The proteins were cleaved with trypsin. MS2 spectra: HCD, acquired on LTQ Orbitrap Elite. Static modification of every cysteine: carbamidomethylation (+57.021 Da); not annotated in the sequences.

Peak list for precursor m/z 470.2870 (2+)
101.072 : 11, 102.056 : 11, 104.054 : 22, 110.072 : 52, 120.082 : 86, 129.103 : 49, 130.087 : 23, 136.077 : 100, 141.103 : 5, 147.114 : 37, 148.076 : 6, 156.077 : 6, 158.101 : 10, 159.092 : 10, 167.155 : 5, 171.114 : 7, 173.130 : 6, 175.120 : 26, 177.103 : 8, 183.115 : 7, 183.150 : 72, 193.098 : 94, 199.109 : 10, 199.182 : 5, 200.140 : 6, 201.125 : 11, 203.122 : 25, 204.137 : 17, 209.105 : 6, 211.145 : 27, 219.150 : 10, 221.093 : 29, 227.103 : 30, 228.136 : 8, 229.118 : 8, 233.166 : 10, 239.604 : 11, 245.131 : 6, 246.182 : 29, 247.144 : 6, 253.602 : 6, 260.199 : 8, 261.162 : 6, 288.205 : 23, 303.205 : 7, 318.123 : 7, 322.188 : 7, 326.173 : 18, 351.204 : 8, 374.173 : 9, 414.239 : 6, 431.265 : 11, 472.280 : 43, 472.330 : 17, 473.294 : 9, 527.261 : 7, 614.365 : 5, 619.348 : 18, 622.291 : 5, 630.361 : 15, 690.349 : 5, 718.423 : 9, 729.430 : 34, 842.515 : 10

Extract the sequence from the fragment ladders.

In neutral form, the 2+ precursor at m/z 470.2870 has a mass of 938.559 Da.

We read the y series from the C-terminus, starting from water plus a proton (19.018):
y1 147.114: +128.096 = K
y2 246.182: +99.068 = V
y3 303.205: +57.023 = G
y4 431.265: +128.060 = Q
y6 630.361: +199.096 = possibly A + Q
y7 729.430: +99.069 = V
y8 842.515: +113.085 = L/I
The gap from the last y ion to the whole peptide (MH+) is 97.05, which corresponds to P

Combined: PLV[199.096 Da]QGVK. These steps give only the mass of each gap. Leu and Ile weigh the same, so both are written L.

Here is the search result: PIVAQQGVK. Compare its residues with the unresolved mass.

The gap of 199.096 is AQ, calculated 199.096.
Whole peptide: calculated 938.555 Da, measured 938.559.

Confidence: 0.99
Peak assignments: 101.072 [Imm-Q] | 129.103 [y1-H2O] | 130.087 [y1-NH3] | 147.114 [y1] | 183.150 [a2] | 211.145 [b2] | 246.182 [y2] | 303.205 [y3] | 414.239 [y4-NH3] | 431.265 [y4] | 630.361 [y6] | 729.430 [y7] | 842.515 [y8]